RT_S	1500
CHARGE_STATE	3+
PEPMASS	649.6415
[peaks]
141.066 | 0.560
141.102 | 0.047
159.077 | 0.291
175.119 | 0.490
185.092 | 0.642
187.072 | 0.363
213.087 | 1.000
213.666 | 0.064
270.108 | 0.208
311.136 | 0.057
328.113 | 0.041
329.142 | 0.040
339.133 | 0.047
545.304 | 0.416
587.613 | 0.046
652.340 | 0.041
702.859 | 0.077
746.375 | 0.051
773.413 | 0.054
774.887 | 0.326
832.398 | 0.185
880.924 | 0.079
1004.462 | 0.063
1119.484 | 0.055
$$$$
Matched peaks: 213.087 internal-DP, 185.092 internal-DP-CO, 175.119 y1+, 545.304 y5+, 187.072 b2+, 774.887 y15++, 159.077 a2+, 270.108 internal-PDG, 832.398 y16++, 880.924 y17++, 702.859 y13++, 773.413 y7+, 746.375 y14++, 652.340 y12++, 328.113 internal-DPD
Proposed peptides:
1. ADPDGSTTESGRLDAAVER: high, 99%
Mods: none
Theoretical neutral mass: 1945.8977 Da
Share of listed intensity explained: 81%
Bonds covered: 9 of 18
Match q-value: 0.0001
Neutral mass: 1945.903 Da
Residues whose order the peaks leave open: A1-D2, T8-R12, L13-D14, A15-E18

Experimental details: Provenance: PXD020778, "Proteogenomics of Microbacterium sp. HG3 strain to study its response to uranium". Organism(s): Microbacterium sp. Proteins were proteolysed with trypsin. MS instrument: Q Exactive HF.